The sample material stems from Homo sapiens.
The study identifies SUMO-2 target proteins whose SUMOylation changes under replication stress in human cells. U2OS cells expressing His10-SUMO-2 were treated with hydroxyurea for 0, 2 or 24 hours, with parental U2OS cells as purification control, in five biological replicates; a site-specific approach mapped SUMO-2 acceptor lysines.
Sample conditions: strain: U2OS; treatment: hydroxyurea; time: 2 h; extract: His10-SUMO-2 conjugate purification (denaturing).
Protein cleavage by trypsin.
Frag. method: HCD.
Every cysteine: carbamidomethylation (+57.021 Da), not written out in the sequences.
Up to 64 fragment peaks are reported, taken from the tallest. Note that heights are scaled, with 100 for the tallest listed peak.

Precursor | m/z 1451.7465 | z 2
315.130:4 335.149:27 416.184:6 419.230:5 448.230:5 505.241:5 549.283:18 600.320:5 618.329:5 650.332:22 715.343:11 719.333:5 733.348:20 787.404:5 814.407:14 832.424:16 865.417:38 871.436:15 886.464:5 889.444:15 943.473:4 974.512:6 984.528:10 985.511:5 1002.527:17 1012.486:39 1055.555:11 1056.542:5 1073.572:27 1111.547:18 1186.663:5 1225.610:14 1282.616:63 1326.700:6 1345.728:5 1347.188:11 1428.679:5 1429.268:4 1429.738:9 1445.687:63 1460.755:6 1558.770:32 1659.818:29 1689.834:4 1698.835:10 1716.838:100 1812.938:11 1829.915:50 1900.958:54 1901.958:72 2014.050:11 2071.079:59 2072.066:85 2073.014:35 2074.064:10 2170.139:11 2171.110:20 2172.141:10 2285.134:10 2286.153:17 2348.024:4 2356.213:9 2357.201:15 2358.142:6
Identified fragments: 335.149 y2 +CR; 448.230 y3 +I; 549.283 y4 +T; 650.332 y5 +T; 865.417 y7 +SQ; 1012.486 y8 +F; 1111.547 y9 +V; 1225.610 y10 +N; 1282.616 y11 +G; 1445.687 y12 +Y; 1558.770 y13 +L; 1659.818 y14 +T; 1716.838 y15 +G; 1829.915 y16 +L; 1900.958 y17 +A; 2014.050 y18 +L; 2071.079 y19 +G; 2170.139 y20 +V; 2285.134 y21 +D; 2356.213 y22 +A; 419.230 b4; 618.329 b6 +QA; 733.348 b7 +D; 832.424 b8 +V; 889.444 b9 +G; 1002.527 b10 +L; 1073.572 b11 +A; 1186.663 b12 +L; 1428.679 y12-17; 1698.835 y15-18; 600.320 b6-18; 715.343 b7-18; 814.407 b8-18; 871.436 b9-18; 984.528 b10-18; 985.511 b10-17; 1055.555 b11-18; 1056.542 b11-17; 1326.700 b14-18; 315.130 internal QAD; 1901.958 y17 M+1; 2072.066 y19 M+1; 2286.153 y21 M+1; 2357.201 y22 M+1
Shortlist: {"LGFTQADVGLALGTLYGNVFSQTTICR": "firm, 99%"}
Mods: only the fixed ones
Molecular formula: C129H204N34O40S
Precursor error: +3.1 ppm
Intensity explained: 86%
Backbone bonds with an ion: 21 of 26
Order not fixed by the main ion series: L1-T4, S21-Q22, C26-R27